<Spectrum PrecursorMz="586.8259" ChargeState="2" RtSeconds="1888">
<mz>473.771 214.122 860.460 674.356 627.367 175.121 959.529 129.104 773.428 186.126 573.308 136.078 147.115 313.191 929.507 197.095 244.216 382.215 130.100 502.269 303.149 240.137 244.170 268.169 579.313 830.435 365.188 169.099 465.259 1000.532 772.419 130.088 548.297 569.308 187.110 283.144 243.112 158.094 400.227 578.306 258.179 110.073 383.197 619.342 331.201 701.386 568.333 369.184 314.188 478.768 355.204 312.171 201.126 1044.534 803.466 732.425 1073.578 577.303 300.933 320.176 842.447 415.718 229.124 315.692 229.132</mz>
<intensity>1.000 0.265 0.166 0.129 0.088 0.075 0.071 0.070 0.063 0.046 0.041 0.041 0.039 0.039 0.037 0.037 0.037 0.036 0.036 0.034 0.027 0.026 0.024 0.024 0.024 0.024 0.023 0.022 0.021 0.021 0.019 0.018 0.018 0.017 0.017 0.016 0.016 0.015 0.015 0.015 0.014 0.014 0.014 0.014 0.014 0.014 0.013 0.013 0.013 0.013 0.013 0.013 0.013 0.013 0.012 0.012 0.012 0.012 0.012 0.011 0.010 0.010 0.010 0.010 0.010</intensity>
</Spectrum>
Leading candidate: VNVSVTAGNSPK - secure, 99%
Intensity explained: 38% | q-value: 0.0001 | Source protein: Glucosamine-6-phosphate deaminase (RAK27_16005, A0AAW9K614) | Position in protein: 30-41 | Taxon: Carnobacterium maltaromaticum | Neutral mass: 1171.637 Da | Order not fixed by the main ion series: G8-N9
What each peak is:
ion	m/z
b2	214.122
y9	860.460
y7	674.356
y10	959.529
y1-H2O	129.104
y8	773.428
a2	186.126
y6	573.308
y1	147.115
b3	313.191
b2-NH3	197.095
b4-H2O	382.215
y5	502.269
y2	244.170
y1-NH3	130.088
internal AGN	243.112
b4	400.227
precursor-NH3^2	578.306
b4-NH3	383.197
y3	331.201
y11	1073.578
b9	842.447

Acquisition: The sample was digested using trypsin. The mass spectrometer used was Q Exactive HF-X, with HCD as the fragmentation method.